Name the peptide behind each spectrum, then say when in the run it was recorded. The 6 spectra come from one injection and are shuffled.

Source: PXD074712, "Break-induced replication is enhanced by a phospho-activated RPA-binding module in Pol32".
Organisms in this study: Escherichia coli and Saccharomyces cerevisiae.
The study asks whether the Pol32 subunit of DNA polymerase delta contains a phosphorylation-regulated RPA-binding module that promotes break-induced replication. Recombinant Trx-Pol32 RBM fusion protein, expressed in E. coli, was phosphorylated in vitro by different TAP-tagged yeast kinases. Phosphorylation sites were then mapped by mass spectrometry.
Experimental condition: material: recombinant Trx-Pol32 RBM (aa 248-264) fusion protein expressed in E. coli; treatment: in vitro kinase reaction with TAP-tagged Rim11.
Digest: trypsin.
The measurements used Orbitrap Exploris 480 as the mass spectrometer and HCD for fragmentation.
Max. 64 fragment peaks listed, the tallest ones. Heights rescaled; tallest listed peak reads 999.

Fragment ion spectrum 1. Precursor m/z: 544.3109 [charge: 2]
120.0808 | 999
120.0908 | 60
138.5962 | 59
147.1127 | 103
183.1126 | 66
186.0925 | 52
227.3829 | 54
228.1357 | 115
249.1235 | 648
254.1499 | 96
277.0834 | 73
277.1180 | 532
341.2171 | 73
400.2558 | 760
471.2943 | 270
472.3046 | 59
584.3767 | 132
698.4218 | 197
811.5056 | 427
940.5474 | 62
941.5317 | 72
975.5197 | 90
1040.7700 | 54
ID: FELNLAPGVK
ID confidence: 99%
What each peak is:
imm F 120.0808
y1 147.1127
int. LN 228.1357
a2 249.1235
int. PGV 254.1499
b2 277.1180
int. LNL 341.2171
y4 400.2558
y5 471.2943
y6 584.3767
y7 698.4218
y8 811.5056
y9 940.5474
tR = 39.3 min

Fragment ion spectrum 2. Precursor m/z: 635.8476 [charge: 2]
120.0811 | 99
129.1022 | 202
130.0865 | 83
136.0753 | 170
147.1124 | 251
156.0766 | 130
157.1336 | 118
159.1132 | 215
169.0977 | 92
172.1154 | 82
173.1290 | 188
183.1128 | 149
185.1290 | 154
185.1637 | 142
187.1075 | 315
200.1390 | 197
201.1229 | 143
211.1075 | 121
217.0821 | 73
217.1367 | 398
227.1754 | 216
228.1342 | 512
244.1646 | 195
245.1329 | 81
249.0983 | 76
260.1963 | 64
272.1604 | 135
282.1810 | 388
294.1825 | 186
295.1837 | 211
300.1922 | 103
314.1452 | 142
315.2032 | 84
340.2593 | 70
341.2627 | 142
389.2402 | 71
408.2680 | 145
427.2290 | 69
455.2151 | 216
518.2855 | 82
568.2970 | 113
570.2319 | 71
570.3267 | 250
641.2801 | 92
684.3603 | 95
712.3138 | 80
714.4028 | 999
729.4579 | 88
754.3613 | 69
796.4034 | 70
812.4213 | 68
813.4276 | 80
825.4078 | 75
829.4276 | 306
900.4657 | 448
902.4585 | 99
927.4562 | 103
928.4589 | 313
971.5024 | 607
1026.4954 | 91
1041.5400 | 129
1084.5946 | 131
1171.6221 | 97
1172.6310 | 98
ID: VSLAADPVEEIK
ID confidence: 99%
What each peak is:
y1-H2O 129.1022
y1-NH3 130.0865
y1 147.1124
a2 159.1132
b2-H2O 169.0977
b2 187.1075
y2 260.1963
int. SLA 272.1604
b3-H2O 282.1810
b3 300.1922
y3 389.2402
int. PVEE 455.2151
y4 518.2855
int. PVEEI 568.2970
y6 714.4028
y7 829.4276
y8 900.4657
y9 971.5024
y10 1084.5946
y11 1171.6221
y11 isotope 1172.6310
Probably mixed in: LNIDQNPGTAPK, charge 2, m/z 634.34; its peaks: b2 228.1342, y2 244.1646, y3 315.2032, y6 570.3267, y8 812.4213, y9 927.4562
tR = 35.2 min

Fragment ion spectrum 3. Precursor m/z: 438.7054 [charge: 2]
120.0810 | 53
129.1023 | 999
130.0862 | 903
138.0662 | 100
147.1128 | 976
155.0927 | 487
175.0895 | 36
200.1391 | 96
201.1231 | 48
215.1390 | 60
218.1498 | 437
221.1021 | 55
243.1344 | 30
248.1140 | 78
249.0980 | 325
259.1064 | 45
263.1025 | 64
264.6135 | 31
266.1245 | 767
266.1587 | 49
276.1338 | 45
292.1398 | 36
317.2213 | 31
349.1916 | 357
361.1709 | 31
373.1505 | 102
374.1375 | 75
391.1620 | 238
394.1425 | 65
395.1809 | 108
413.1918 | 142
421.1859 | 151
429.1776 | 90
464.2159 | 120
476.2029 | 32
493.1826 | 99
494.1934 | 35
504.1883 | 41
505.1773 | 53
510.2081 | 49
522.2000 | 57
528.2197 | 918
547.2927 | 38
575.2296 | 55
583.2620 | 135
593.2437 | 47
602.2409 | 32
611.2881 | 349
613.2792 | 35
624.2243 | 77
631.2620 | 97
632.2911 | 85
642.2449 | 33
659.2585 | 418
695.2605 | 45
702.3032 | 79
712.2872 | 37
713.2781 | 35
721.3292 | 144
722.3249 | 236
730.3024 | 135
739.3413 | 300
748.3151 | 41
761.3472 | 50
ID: HQFDMAK
ID confidence: 99%
What each peak is:
imm F 120.0810
y1-H2O 129.1023
y1-NH3 130.0862
y1 147.1128
y2-H2O 200.1391
y2-NH3 201.1231
y2 218.1498
b2-H2O 248.1140
b2-NH3 249.0980
int. FD 263.1025
b4++ 264.6135
b2 266.1245
int. QF 276.1338
y3 349.1916
y6-H2O++ 361.1709
int. QFD 391.1620
int. FDM 394.1425
b3-H2O 395.1809
b3 413.1918
y4 464.2159
b4-H2O 510.2081
int. QFDM 522.2000
b4 528.2197
y5 611.2881
a5 631.2620
b5 659.2585
a6 702.3032
b6-H2O 712.2872
b6-NH3 713.2781
y6-H2O 721.3292
y6-NH3 722.3249
b6 730.3024
y6 739.3413
tR = 17.3 min

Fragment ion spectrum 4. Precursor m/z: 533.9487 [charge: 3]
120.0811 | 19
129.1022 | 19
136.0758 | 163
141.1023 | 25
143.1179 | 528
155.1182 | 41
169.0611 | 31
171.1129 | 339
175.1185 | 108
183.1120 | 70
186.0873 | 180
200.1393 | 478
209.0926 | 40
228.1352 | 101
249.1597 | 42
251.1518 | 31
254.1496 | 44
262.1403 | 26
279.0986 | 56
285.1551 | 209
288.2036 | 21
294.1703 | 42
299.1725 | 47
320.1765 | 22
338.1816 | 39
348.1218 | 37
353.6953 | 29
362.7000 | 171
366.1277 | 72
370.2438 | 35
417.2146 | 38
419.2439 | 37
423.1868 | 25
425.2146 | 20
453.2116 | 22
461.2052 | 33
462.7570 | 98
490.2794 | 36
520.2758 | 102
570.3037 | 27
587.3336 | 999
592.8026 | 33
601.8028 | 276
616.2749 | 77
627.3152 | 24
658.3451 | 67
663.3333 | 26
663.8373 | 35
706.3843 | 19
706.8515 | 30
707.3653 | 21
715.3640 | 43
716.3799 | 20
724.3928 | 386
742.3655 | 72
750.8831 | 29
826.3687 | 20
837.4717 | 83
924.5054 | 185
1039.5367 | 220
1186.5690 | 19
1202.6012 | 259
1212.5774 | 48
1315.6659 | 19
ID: VANIYDSLHPAMLR
ID confidence: 99%
What each peak is:
imm Y 136.0758
a2 143.1179
b2 171.1129
y1 175.1185
int. AN 186.0873
int. NI-CO 200.1393
int. NI 228.1352
int. LH 251.1518
int. YD 279.0986
b3 285.1551
y2 288.2036
y5++ 294.1703
int. ANI 299.1725
int. SLH 338.1816
int. YDS-H2O 348.1218
y6++ 362.7000
int. YDS 366.1277
y3 419.2439
int. DSLH 453.2116
y8++ 462.7570
y4 490.2794
y9++ 520.2758
y5-NH3 570.3037
y5 587.3336
y10-H2O++ 592.8026
y10++ 601.8028
y11++ 658.3451
y12-NH3++ 706.8515
y6-NH3 707.3653
y12++ 715.3640
y6 724.3928
y13-NH3++ 742.3655
y13++ 750.8831
y7 837.4717
y8 924.5054
y9 1039.5367
y10 1202.6012
y11 1315.6659
tR = 37.1 min

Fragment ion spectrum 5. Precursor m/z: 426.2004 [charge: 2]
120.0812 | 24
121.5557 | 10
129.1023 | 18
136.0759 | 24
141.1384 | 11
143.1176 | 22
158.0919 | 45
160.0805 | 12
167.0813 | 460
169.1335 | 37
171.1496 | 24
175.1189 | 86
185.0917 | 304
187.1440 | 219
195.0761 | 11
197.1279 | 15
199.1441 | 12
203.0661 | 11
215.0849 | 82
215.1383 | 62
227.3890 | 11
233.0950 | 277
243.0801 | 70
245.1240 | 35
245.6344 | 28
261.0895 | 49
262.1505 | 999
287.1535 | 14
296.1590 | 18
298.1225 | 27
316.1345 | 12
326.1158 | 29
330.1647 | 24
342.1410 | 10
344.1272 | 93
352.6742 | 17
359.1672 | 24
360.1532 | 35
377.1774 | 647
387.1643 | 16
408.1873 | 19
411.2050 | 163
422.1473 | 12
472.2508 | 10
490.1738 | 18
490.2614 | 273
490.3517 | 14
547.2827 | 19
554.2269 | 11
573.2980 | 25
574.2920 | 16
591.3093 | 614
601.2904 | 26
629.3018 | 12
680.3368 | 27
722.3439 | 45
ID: EMTLDSR
ID confidence: 99%
What each peak is:
y1-NH3 158.0919
y1 175.1189
int. TL-CO 187.1440
int. TL-H2O 197.1279
int. DS 203.0661
int. TL 215.1383
a2 233.0950
b2-H2O 243.0801
y2-NH3 245.1240
y4++ 245.6344
b2 261.0895
y2 262.1505
y5-H2O++ 287.1535
y5++ 296.1590
int. TLD 330.1647
b3-H2O 344.1272
y6-H2O++ 352.6742
y3-H2O 359.1672
y3-NH3 360.1532
y3 377.1774
y4-H2O 472.2508
y4 490.2614
y5-H2O 573.2980
y5 591.3093
y6 722.3439
tR = 19.6 min

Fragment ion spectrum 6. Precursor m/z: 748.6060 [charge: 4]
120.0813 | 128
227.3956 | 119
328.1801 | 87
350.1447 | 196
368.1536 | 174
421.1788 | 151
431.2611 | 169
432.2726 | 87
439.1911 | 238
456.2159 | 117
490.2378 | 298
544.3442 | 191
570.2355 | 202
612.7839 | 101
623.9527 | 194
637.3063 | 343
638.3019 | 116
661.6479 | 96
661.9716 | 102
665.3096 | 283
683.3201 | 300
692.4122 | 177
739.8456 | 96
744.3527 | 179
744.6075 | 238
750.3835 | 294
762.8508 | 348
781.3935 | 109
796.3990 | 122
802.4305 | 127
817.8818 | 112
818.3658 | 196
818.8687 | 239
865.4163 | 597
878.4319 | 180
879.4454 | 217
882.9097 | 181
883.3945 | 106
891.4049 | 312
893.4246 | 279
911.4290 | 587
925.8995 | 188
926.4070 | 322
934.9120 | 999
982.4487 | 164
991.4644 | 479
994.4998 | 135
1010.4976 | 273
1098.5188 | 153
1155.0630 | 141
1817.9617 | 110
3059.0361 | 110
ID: ETHAMLLDVLSEQHEQHQDLFNSNR
ID confidence: 99%
What each peak is:
imm F 120.0813
b3-H2O 350.1447
b3 368.1536
b4-H2O 421.1788
b4 439.1911
b8++ 456.2159
y4 490.2378
b5 570.2355
y5 637.3063
b6-H2O 665.3096
b6 683.3201
precursor-NH3++++ 744.3527
precursor-NH3++++ isotope 744.6075
y6 750.3835
y12++ 762.8508
b7 796.3990
y13-H2O++ 817.8818
y13-NH3++ 818.3658
y13-NH3++ isotope 818.8687
y7 865.4163
y14++ 891.4049
b8-H2O 893.4246
b8 911.4290
y15-H2O++ 925.8995
y15-NH3++ 926.4070
y15++ 934.9120
y16-H2O++ 982.4487
y16++ 991.4644
b9 1010.4976
y18++ 1098.5188
y19++ 1155.0630
tR = 39.2 min